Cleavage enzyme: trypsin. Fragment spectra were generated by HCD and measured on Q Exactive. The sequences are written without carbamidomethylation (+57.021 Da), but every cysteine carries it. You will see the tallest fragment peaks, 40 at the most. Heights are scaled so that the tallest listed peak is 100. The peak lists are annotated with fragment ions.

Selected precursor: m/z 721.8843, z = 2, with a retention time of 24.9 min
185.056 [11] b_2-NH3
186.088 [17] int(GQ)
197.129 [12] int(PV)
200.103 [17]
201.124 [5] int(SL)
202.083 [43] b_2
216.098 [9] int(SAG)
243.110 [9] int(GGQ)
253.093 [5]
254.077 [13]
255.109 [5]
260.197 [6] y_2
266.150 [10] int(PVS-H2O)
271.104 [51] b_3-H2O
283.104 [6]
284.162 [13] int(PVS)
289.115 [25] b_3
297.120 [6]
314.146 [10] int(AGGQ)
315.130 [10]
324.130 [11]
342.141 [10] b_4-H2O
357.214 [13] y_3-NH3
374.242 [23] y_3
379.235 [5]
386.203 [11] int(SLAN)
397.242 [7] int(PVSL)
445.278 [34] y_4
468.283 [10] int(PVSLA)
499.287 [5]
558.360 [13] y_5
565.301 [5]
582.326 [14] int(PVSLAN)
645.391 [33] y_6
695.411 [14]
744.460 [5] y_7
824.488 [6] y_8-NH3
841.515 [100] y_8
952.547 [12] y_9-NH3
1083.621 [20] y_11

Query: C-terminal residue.
Lysine (K).

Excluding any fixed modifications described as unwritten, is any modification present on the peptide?
No reportable modification.

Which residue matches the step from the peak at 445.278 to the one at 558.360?
Between the peaks lies a gap of 113.082, matching leucine or isoleucine (L/I), for which the residue mass is 113.084.

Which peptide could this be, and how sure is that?
SNSAGGQPVSLANLK
Confidence: confident

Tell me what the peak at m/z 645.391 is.
The m/z 645.391 peak is y_6, meaning the last 6 residues (SLANLK), charge 1+.

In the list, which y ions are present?
y2, y3, y4, y5, y6, y7, y8 and y11.